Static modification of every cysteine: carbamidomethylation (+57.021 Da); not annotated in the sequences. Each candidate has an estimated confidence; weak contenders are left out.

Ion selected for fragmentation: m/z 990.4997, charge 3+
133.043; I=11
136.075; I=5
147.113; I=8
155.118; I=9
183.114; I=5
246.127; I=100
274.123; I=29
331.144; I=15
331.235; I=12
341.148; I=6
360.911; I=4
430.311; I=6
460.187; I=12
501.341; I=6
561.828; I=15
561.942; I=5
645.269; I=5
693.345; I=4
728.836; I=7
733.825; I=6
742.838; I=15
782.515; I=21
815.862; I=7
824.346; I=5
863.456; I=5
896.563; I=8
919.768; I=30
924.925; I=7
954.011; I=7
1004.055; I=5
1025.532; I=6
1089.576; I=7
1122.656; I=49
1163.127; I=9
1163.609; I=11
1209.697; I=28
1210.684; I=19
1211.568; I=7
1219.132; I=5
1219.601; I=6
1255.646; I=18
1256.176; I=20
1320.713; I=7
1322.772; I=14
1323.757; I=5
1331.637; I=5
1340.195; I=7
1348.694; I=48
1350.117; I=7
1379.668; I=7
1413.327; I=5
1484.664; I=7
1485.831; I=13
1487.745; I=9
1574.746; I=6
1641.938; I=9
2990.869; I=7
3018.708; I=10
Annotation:
m/z 147.113: y1 +K
m/z 331.235: y3 +AI
m/z 501.341: y5 +AV
m/z 782.515: y8 +PAL
m/z 896.563: y9 +N
m/z 1122.656: y11 +PE
m/z 561.828: y11(2+)
m/z 1209.697: y12 +S
m/z 1322.772: y13 +L
m/z 1485.831: y14 +Y
m/z 1641.938: y16 +GV
m/z 1089.576: y21(2+)
m/z 1163.127: y22(2+) +F
m/z 1255.646: y24(2+) +GQ
m/z 1348.694: y26(2+) +GE
m/z 274.123: b2 +CI
m/z 331.144: b3 +G
m/z 460.187: b4 +E
m/z 645.269: b6 +GQ
m/z 1484.664: b14
m/z 742.838: b14(2+)
m/z 1340.195: y26-NH3(2+)
m/z 733.825: b14-H2O(2+)
m/z 815.862: b15-NH3(2+)
m/z 133.043: a1
m/z 246.127: a2
m/z 341.148: PEN internal
m/z 136.075: immonium Y
Ranked matches:
* CIGEGQFGDVHQGVYLSPENPALAVAIK 99%
Theoretical neutral mass: 2968.4753 Da; Bond coverage: 15 of 27; Protein: Focal adhesion kinase 1 (Ptk2, P34152); Organism: Mus musculus; Order not shown by the fragments: C1-I2, G5-Q6, G8-Q12, G13-V14, P18-E19, P21-L23, A24-V25, A26-I27

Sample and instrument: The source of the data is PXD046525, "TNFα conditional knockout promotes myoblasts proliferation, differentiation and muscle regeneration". Derived from Mus musculus. Sample conditions: material: primary myoblasts; genotype: floxed control (Tnf flox); time: 2 days differentiation; extract: cytoplasmic protein fraction. The sample was digested using trypsin. Acquisition: HCD on Orbitrap Exploris 480.